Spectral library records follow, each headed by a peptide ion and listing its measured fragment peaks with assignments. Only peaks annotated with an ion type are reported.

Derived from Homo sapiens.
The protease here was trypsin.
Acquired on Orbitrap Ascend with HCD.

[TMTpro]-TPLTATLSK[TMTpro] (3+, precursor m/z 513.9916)
145.097 64 int TA-CO
155.081 38 int TA-H2O
173.092 37 int TA
187.144 118 int LT-CO
215.139 33 int LT
406.262 426 b1
451.320 334 y1
538.352 999 y2
588.403 65 a3
616.399 504 b3
651.437 183 y3
699.435 260 b4-H2O
717.447 174 b4
752.483 120 y4
788.484 134 b5
805.512 28 y5-H2O
871.520 265 b6-H2O
889.529 67 b6
Certainty: confident

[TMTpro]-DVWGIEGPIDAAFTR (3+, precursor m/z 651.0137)
159.092 93 immonium W
175.119 74 y1
420.242 220 b1
445.743 59 y8++
494.274 74 y4
519.310 282 b2
565.309 407 y5
680.336 380 y6
705.390 178 b3
762.410 999 b4
793.421 152 y7
847.501 68 a5
875.496 116 b5
890.473 312 y8
947.495 528 y9
1004.542 79 b6
1058.528 127 y10-H2O
1061.558 72 b7
1076.537 313 y10
Certainty: confident

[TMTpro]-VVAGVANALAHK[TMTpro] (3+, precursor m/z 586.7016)
110.071 427 immonium H
186.087 147 int AN
294.693 712 y2++
305.215 164 intact tag
330.212 166 y3++
386.753 102 y4++
404.283 267 b1
451.320 946 y1
503.351 220 b2
570.366 77 y2-H2O
574.389 210 b3
580.698 93 precursor-H2O+++
588.379 812 y2
631.410 999 b4
659.416 717 y3
677.912 104 y11++
702.482 105 a5
730.478 527 b5
772.498 249 y4
801.517 379 b6
843.535 102 y5
915.557 186 b7
957.580 114 y6
986.595 310 b8
1028.620 91 y7
1099.680 148 b9
1170.716 180 b10
Certainty: confident